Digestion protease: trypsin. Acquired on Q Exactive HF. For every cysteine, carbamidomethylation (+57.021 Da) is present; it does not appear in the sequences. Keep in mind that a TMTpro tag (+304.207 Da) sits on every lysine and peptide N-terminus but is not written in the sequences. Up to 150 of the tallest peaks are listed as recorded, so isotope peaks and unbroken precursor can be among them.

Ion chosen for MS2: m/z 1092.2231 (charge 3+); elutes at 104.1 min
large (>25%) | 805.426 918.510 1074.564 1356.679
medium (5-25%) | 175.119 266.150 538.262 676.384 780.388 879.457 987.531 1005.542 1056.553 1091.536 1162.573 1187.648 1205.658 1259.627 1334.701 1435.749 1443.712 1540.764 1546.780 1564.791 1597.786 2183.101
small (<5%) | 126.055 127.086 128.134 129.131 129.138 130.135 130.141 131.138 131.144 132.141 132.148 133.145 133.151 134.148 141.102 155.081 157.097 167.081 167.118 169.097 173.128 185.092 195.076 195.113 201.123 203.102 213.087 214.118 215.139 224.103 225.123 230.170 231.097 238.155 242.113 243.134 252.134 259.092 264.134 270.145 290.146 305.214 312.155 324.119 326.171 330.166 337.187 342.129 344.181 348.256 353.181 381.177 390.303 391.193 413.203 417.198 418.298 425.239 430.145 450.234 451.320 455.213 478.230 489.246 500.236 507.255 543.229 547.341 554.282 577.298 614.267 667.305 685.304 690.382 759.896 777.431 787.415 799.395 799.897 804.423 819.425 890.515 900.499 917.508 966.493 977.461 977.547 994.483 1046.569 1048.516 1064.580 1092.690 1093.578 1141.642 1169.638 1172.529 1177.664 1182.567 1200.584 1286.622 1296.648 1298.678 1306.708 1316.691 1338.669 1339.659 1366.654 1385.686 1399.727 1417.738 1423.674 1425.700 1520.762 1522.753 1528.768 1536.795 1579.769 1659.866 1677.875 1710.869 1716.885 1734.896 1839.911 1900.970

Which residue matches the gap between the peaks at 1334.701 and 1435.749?
Delta = 101.048; match: threonine (T) (residue mass 101.048).

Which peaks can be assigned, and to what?
ion	m/z
int GP-CO	127.086
reporter	128.134
reporter	129.131
reporter	129.138
reporter	130.135
reporter	130.141
reporter	131.138
reporter	131.144
reporter	132.141
reporter	132.148
reporter	133.145
reporter	133.151
reporter	134.148
int PA-CO	141.102
int GP	155.081
int PS-CO	157.097
int PS-H2O	167.081
int PP-CO	167.118
int PA	169.097
int LS-CO	173.128
y1	175.119
int PS	185.092
int PP	195.113
int LS	201.123
int ET-CO	203.102
int PD	213.087
int EL-CO	215.139
int GPS-H2O	224.103
int EL-H2O	225.123
int ET	231.097
int GPS	242.113
int EL	243.134
int EE	259.092
int PPA	266.150
y2	290.146
whole tag	305.214
int PDV	312.155
int LET-H2O	326.171
int ELS	330.166
int LET	344.181
int SPPA	353.181
int PAPD	381.177
a1	390.303
y3	391.193
int ELSS	417.198
b1	418.298
int PDVL	425.239
int PSPPA	450.234
int PPAPD	478.230
y4	538.262
b2	547.341
int PDVLE	554.282
int PPAPDV	577.298
y5	667.305
b3	676.384
a4	777.431
y6	780.388
b4-H2O	787.415
y15 2+	799.395
y15 2+ M+1	799.897
b4	805.426
y7	879.457
a5	890.515
b5-H2O	900.499
b5	918.510
y8-NH3	977.461
a6	977.547
b6-H2O	987.531
y8	994.483
b6	1005.542
b7-H2O	1074.564
y10	1162.573
a8	1177.664
b8-H2O	1187.648
b8	1205.658
y11	1259.627
a9	1306.708
b9-H2O	1316.691
b9	1334.701
y12-H2O	1338.669
y12-NH3	1339.659
y12	1356.679
b10-H2O	1417.738
y13-H2O	1425.700
b10	1435.749
y13	1443.712
y14-H2O	1522.753
a11	1536.795
y14	1540.764
b11-H2O	1546.780
b11	1564.791
y15-H2O	1579.769
y15	1597.786
b12-H2O	1659.866
b12	1677.875
y16	1710.869
b13-H2O	1716.885
b13	1734.896
y17	1839.911
b15-H2O	1900.970
y20	2183.101

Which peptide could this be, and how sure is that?
LEEELSSLETELGPSPPAPDVLEFTDR (high)

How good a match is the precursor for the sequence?
The calculated value is m/z 1092.2228, and the resulting error is +0.3 ppm.

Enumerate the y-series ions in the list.
y1, y2, y3, y4, y5, y6, y7, y8, y10, y11, y12, y13, y14, y15, y16, y17 and y20.

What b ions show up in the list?
b1, b2, b3, b4, b5, b6, b8, b9, b10, b11, b12 and b13.

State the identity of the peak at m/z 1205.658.
The peak at m/z 1205.658 is the ion b8, which here means the first 8 residues (LEEELSSL), charge 1+.